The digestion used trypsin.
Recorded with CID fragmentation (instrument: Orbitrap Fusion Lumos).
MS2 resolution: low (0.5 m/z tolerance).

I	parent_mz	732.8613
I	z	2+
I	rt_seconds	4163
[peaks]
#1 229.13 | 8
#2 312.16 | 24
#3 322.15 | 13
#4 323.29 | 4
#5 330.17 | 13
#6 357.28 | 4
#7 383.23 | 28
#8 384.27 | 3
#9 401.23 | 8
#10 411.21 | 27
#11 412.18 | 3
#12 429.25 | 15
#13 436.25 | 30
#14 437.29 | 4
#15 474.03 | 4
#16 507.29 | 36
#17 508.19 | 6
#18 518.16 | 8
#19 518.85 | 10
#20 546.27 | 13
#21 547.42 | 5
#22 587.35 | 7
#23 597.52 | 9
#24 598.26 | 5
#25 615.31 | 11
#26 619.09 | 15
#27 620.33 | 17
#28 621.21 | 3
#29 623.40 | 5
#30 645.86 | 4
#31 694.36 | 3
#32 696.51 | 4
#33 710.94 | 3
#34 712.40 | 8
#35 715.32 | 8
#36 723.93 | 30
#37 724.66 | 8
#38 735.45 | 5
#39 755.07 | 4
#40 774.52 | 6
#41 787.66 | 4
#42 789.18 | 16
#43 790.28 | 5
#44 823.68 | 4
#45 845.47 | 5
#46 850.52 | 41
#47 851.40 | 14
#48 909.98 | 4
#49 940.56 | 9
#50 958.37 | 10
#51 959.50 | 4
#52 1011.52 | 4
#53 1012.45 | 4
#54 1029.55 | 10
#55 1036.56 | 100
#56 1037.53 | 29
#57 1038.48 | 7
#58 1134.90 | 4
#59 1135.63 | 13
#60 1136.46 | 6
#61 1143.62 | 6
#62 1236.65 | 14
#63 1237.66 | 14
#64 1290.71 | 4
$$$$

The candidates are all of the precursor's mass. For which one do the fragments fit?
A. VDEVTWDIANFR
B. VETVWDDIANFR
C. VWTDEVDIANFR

VETVWDDIANFR, choice B. Count the b and y ions that match: 10 for A, 20 for B and 10 for C.

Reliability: confident, 99%
Annotation:
229.13,b2
312.16,b3-18
322.15,y2
330.17,b3
401.23,a4
411.21,b4-18
429.25,b4
436.25,y3
437.29,y3+i
507.29,y4
508.19,y4+i
518.85,y8^2
587.35,a5
598.26,b5-17
615.31,b5
619.09,y10^2
620.33,y5
621.21,y5+i
712.40,b6-18
723.93,parent-18^2
724.66,parent-17^2
735.45,y6
845.47,b7
850.52,y7
851.40,y7+i
940.56,b8-18
958.37,b8
959.50,b8+i
1011.52,b9-18
1029.55,b9
1036.56,y8
1037.53,y8+i
1135.63,y9
1136.46,y9+i
1143.62,b10
1236.65,y10
1290.71,b11